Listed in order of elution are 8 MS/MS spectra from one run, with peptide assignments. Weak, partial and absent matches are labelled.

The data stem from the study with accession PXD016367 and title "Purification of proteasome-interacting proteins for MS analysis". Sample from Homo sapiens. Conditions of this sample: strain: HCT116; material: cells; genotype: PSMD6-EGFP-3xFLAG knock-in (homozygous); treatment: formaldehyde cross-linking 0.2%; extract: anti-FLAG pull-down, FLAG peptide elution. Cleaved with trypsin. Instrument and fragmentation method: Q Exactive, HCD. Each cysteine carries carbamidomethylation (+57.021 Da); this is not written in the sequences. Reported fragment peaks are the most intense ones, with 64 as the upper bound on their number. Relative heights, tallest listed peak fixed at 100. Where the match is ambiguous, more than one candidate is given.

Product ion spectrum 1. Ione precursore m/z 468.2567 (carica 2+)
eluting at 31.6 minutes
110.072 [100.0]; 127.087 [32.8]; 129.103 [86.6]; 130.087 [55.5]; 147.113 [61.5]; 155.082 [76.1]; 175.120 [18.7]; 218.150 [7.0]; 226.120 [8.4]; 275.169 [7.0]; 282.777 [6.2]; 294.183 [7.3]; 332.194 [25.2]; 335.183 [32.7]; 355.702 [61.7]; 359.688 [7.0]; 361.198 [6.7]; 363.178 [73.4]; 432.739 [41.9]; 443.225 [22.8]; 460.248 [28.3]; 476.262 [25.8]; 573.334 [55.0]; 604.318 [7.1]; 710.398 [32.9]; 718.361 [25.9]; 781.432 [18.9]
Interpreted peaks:
| m/z | ion |
|---|---|
| 110.072 | Imm-H |
| 129.103 | y1-H2O |
| 155.082 | b2 |
| 363.178 | b4 |
| 355.702 | y7^2 |
| 147.113 | y1 |
| 130.087 | y1-NH3 |
| 573.334 | y6 |
| 710.398 | y7 |
| 127.087 | a2 |
| 335.183 | a4 |
| 460.248 | y5 |
| 718.361 | b8 |
| 476.262 | b5 |
| 332.194 | y4 |
| 443.225 | y5-NH3 |
| 781.432 | y8 |
| 226.120 | b3 |
| 604.318 | b6 |
| 218.150 | y2 |
| 275.169 | y3 |
| 359.688 | b8^2 |
Proposed peptides: {"[+26.0157]-AGAHLQGGAK": 0.80, "other": 0.20}

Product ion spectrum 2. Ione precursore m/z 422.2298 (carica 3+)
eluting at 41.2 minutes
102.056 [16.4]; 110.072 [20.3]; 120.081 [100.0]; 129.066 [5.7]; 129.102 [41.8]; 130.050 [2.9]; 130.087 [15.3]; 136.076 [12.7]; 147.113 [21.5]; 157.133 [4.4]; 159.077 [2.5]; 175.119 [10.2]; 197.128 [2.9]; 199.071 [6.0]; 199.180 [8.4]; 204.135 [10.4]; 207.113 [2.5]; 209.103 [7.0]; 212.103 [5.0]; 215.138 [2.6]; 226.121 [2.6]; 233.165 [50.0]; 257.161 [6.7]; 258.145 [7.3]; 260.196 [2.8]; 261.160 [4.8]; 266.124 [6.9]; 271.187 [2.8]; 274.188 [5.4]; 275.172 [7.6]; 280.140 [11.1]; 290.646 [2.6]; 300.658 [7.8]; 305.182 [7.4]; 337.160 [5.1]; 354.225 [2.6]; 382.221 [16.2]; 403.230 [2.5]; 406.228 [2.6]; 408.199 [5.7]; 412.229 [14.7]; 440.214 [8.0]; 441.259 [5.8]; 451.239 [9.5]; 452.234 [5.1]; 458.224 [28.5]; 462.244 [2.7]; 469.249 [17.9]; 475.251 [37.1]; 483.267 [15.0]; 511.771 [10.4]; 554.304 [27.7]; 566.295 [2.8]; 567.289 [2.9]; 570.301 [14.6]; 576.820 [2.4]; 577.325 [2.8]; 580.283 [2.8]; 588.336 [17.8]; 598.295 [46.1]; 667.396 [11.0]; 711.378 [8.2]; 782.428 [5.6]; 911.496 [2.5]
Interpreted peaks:
| m/z | ion |
|---|---|
| 598.295 | b5 |
| 129.102 | y1-H2O |
| 458.224 | internal-QSEL |
| 554.304 | y5 |
| 147.113 | y1 |
| 110.072 | Imm-H |
| 469.249 | b4 |
| 102.056 | Imm-E |
| 382.221 | b3 |
| 130.087 | y1-NH3 |
| 483.267 | y4 |
| 412.229 | y3 |
| 570.301 | a5 |
| 280.140 | internal-AAH |
| 667.396 | y6 |
| 451.239 | b4-H2O |
| 711.378 | b6 |
| 275.172 | y2 |
| 258.145 | y2-NH3 |
| 257.161 | y2-H2O |
| 441.259 | a4 |
| 408.199 | internal-AAHQ |
| 337.160 | internal-AHQ |
| 580.283 | b5-H2O |
| 290.646 | b5-H2O^2 |
| 226.121 | b4-H2O^2 |
| 354.225 | a3 |
Proposed peptides: {"[+26.0157]-RAQSELAAHQK": 0.80, "other": 0.20}

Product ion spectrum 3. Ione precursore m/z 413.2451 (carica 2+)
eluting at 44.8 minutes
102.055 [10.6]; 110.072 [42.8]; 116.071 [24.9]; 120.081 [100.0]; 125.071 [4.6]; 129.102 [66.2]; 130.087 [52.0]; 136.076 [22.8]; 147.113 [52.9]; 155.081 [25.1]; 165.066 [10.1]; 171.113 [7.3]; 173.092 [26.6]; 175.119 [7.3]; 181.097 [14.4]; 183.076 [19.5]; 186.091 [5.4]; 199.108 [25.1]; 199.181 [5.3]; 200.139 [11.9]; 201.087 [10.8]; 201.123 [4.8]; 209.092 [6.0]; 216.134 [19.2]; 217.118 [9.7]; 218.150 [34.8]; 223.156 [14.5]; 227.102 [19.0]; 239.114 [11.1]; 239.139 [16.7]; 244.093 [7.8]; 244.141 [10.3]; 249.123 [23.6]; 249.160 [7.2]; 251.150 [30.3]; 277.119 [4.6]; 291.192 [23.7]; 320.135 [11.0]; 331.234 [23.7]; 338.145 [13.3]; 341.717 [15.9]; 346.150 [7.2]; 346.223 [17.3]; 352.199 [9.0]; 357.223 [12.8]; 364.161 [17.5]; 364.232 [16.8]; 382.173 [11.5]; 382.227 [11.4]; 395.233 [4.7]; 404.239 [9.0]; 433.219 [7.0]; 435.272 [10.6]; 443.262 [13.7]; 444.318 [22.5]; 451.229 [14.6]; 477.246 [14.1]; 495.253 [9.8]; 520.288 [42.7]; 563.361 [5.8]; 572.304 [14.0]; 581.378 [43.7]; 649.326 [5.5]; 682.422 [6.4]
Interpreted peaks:
| m/z | ion |
|---|---|
| 129.102 | y1-H2O |
| 147.113 | y1 |
| 130.087 | y1-NH3 |
| 581.378 | y5 |
| 110.072 | Imm-H |
| 218.150 | y2 |
| 116.071 | a1 |
| 331.234 | y3 |
| 291.192 | y5^2 |
| 444.318 | y4 |
| 227.102 | b2-H2O |
| 364.161 | b3-H2O |
| 364.232 | internal-HLI |
| 341.717 | y6^2 |
| 477.246 | b4-H2O |
| 200.139 | y2-H2O |
| 382.173 | b3 |
| 435.272 | internal-HLIA |
| 495.253 | b4 |
| 217.118 | a2 |
| 352.199 | internal-THL |
| 404.239 | prec-H2O^2 |
| 682.422 | y6 |
| 201.123 | y2-NH3 |
Proposed peptides: {"[+42.0106]-TTHLIAK": 0.85, "other": 0.15}
Precursor mass error: +0.1 ppm; Order taken from the database: none

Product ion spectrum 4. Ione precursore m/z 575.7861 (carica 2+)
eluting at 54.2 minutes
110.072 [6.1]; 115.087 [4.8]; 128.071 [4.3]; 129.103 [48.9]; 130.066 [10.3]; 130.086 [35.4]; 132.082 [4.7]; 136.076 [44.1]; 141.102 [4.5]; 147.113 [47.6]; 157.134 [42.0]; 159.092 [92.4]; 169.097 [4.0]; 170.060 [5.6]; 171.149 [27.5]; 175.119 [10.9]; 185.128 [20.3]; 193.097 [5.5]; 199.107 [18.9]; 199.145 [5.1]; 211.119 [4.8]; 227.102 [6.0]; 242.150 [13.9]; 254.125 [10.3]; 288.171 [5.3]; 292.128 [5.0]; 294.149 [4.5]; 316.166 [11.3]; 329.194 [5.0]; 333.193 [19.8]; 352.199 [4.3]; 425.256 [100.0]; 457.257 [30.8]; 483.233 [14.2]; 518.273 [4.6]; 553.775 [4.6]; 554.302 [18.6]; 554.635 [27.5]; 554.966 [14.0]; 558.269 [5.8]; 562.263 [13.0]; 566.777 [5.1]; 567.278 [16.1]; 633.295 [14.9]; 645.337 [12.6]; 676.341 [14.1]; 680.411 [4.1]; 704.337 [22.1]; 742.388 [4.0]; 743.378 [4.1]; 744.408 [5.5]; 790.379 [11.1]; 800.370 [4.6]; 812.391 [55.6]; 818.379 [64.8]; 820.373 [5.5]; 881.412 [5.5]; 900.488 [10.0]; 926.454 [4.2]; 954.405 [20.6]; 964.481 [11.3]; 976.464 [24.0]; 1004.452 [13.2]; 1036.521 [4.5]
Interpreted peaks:
| m/z | ion |
|---|---|
| 159.092 | Imm-W |
| 818.379 | b7 |
| 129.103 | y1-H2O |
| 147.113 | y1 |
| 136.076 | Imm-Y |
| 130.086 | y1-NH3 |
| 976.464 | a8 |
| 704.337 | b6 |
| 333.193 | y2 |
| 567.278 | prec-NH3^2 |
| 633.295 | b5 |
| 676.341 | a6 |
| 1004.452 | b8 |
| 562.263 | b4 |
| 316.166 | y2-NH3 |
| 790.379 | a7 |
| 881.412 | y7 |
| 566.777 | prec-H2O^2 |
| 800.370 | b7-H2O |
| 518.273 | y4 |
Proposed peptides: {"[+42.0106]-ARYEAANWK": 0.55, "other": 0.45}

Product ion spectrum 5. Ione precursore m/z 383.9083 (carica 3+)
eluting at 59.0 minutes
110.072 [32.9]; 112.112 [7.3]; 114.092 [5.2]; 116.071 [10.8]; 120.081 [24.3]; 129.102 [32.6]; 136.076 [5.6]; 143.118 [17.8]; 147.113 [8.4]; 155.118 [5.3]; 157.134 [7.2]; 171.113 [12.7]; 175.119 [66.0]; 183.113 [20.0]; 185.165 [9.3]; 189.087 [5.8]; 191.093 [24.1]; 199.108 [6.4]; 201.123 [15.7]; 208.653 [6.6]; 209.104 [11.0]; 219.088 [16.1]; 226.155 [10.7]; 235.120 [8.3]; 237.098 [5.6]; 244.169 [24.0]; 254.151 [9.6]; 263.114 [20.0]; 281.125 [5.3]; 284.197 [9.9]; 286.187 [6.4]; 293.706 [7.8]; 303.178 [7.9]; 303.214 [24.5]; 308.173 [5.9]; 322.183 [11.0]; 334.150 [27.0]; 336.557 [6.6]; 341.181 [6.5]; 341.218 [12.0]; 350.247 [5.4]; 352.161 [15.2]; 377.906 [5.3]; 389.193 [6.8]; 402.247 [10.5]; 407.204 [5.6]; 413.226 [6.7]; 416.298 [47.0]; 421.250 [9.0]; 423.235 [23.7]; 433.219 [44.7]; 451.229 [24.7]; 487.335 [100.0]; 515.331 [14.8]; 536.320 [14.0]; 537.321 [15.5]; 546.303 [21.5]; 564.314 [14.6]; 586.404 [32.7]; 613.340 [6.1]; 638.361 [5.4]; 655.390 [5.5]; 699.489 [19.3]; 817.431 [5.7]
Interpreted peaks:
| m/z | ion |
|---|---|
| 487.335 | y4 |
| 175.119 | y1 |
| 416.298 | y3 |
| 433.219 | b4-H2O |
| 110.072 | Imm-H |
| 586.404 | y5 |
| 334.150 | b3-H2O |
| 451.229 | b4 |
| 303.214 | y2 |
| 244.169 | y4^2 |
| 423.235 | a4 |
| 546.303 | b5-H2O |
| 263.114 | b2-H2O |
| 699.489 | y6 |
| 143.118 | internal-AV-CO |
| 352.161 | b3 |
| 564.314 | b5 |
| 536.320 | a5 |
| 171.113 | internal-AV |
| 209.104 | internal-HA |
| 116.071 | a1 |
| 284.197 | internal-AVL |
| 293.706 | y5^2 |
| 208.653 | y3^2 |
| 286.187 | y2-NH3 |
| 308.173 | internal-HAV |
| 350.247 | y6^2 |
| 281.125 | b2 |
| 377.906 | prec-H2O^3 |
Proposed peptides: {"[+42.0106]-THAVLVALKR": 0.90}
Precursor mass error: +0.1 ppm; Order taken from the database: T1-H2

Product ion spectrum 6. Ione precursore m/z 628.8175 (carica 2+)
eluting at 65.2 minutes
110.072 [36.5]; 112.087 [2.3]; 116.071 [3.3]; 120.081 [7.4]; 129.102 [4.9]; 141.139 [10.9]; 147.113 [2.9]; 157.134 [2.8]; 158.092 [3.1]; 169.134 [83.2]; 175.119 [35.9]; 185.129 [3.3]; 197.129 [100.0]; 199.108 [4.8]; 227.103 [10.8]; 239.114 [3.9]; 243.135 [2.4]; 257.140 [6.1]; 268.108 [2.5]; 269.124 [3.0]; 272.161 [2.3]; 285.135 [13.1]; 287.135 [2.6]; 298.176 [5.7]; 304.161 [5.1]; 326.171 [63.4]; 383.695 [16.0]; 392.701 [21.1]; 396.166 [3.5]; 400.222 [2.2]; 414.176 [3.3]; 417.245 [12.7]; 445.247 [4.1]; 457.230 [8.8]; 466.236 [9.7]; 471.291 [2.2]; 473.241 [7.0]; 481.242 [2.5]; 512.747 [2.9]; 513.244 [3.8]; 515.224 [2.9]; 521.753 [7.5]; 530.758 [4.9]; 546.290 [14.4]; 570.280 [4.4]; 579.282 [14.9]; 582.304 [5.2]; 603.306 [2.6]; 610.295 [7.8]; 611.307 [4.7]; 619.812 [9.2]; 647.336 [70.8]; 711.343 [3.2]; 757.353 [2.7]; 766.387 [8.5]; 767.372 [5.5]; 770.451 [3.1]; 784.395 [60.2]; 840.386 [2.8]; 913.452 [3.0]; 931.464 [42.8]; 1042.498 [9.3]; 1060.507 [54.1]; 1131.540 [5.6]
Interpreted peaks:
| m/z | ion |
|---|---|
| 197.129 | b2 |
| 169.134 | a2 |
| 647.336 | y5 |
| 326.171 | b3 |
| 784.395 | y6 |
| 1060.507 | y8 |
| 931.464 | y7 |
| 110.072 | Imm-H |
| 175.119 | y1 |
| 392.701 | y6^2 |
| 383.695 | y6-H2O^2 |
| 546.290 | y4 |
| 285.135 | internal-FH |
| 417.245 | y3 |
| 466.236 | y7^2 |
| 1042.498 | y8-H2O |
| 619.812 | prec-H2O^2 |
| 457.230 | y7-H2O^2 |
| 766.387 | y6-H2O |
| 610.295 | b5 |
| 521.753 | y8-H2O^2 |
| 120.081 | Imm-F |
| 473.241 | b4 |
| 257.140 | internal-FH-CO |
| 298.176 | a3 |
| 1131.540 | y9 |
| 767.372 | y6-NH3 |
| 582.304 | a5 |
| 304.161 | y2 |
| 530.758 | y8^2 |
| 445.247 | a4 |
| 239.114 | internal-HT |
| 396.166 | internal-EFH-H2O |
| 414.176 | internal-EFH |
| 711.343 | b6 |
| 158.092 | y1-NH3 |
| 913.452 | y7-H2O |
| 515.224 | internal-EFHT |
| 840.386 | b7 |
| 287.135 | y2-NH3 |
| 481.242 | internal-HTEL |
| 243.135 | internal-EL |
| 112.087 | Imm-R-NH3 |
| 400.222 | y3-NH3 |
Proposed peptides: {"[+26.0157]-VAEFHTELER": 0.85, "other": 0.15}
Precursor mass error: +0.6 ppm; Order taken from the database: none

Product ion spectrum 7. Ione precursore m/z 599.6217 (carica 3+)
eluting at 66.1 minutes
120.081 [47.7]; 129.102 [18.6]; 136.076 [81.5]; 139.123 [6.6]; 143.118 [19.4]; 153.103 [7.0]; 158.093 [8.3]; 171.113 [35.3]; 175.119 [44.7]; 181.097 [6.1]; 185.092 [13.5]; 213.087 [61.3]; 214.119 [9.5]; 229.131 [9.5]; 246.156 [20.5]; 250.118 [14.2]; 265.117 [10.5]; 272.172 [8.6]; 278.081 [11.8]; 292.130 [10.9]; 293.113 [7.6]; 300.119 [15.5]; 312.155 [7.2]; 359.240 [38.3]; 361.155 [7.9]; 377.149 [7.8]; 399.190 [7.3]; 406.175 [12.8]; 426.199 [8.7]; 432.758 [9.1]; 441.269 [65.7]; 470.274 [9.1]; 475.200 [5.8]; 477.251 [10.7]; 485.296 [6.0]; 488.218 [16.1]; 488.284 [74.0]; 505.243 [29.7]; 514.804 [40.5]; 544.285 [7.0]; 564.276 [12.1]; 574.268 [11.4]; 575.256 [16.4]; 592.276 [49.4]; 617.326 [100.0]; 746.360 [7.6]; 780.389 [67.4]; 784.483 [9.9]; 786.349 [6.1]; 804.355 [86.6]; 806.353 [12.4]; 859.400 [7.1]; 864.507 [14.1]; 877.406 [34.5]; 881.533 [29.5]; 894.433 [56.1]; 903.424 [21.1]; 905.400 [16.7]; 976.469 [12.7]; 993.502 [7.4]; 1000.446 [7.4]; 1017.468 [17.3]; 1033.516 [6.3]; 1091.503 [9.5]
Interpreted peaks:
| m/z | ion |
|---|---|
| 617.326 | y5 |
| 804.355 | b7 |
| 136.076 | Imm-Y |
| 488.284 | y4 |
| 780.389 | y6 |
| 213.087 | internal-PD |
| 894.433 | y7 |
| 592.276 | b5 |
| 175.119 | y1 |
| 359.240 | y3 |
| 877.406 | y7-NH3 |
| 505.243 | b4 |
| 903.424 | b8 |
| 246.156 | y2 |
| 1017.468 | b9 |
| 488.218 | b4-NH3 |
| 300.119 | internal-SPD |
| 185.092 | internal-SP |
| 406.175 | b3 |
| 976.469 | y8-NH3 |
| 278.081 | internal-M[+31.9898]N |
| 574.268 | b5-H2O |
| 292.130 | b2 |
| 477.251 | a4 |
| 265.117 | internal-YE-CO |
| 1091.503 | y9-NH3 |
| 229.131 | y2-NH3 |
| 214.119 | internal-NV |
| 470.274 | y4-H2O |
| 426.199 | internal-PDVN |
| 158.093 | y1-NH3 |
| 377.149 | internal-M[+31.9898]NV |
| 293.113 | internal-YE |
| 1000.446 | b9-NH3 |
| 993.502 | y8 |
| 399.190 | internal-VSPD |
| 312.155 | internal-PDV |
| 786.349 | b7-H2O |
Proposed peptides: {"KM[+31.9898]NVSPDVNYEELAR": 0.90}
Precursor mass error: +1.2 ppm; Order taken from the database: K1-M2, P6-D7

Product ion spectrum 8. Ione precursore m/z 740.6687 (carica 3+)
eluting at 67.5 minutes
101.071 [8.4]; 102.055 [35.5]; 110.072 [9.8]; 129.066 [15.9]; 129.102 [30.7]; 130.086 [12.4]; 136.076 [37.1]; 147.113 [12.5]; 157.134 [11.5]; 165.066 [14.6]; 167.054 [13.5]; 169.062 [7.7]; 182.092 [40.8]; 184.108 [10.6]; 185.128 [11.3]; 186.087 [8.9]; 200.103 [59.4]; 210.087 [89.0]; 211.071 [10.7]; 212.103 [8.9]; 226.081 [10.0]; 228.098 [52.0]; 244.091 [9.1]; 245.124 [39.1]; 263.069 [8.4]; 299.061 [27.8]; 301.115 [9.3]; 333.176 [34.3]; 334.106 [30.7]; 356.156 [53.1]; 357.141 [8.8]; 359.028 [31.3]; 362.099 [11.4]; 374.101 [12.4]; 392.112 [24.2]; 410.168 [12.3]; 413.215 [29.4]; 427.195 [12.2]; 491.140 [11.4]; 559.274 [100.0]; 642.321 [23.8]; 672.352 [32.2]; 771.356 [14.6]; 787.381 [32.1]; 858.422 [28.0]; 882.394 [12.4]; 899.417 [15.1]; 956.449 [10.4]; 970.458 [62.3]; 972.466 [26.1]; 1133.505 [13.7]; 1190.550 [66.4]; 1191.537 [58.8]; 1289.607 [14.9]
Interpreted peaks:
| m/z | ion |
|---|---|
| 210.087 | b2-H2O |
| 1190.550 | y10 |
| 970.458 | y8 |
| 200.103 | a2 |
| 356.156 | b3 |
| 228.098 | b2 |
| 136.076 | Imm-Y |
| 102.055 | Imm-E |
| 129.102 | y1-H2O |
| 413.215 | y3 |
| 392.112 | internal-EDM[+15.9949] |
| 642.321 | y5 |
| 129.066 | a1 |
| 899.417 | y7 |
| 1289.607 | y11 |
| 771.356 | y6 |
| 1133.505 | y9 |
| 147.113 | y1 |
| 130.086 | y1-NH3 |
| 374.101 | internal-EDM[+15.9949]-H2O |
| 882.394 | y7-NH3 |
| 410.168 | b4-NH3 |
| 427.195 | b4 |
| 157.134 | internal-AI-CO |
| 185.128 | internal-AI |
| 211.071 | b2-NH3 |
| 110.072 | Imm-H |
| 263.069 | internal-DM[+15.9949] |
| 101.071 | Imm-Q |
Proposed peptides: {"[+42.0106]-NAQAIEDM[+15.9949]VGYAQETQHEK": 0.85, "other": 0.15}
Precursor mass error: +1.9 ppm; Order taken from the database: N1-A2, I5-M8, T15-Q16, H17-E18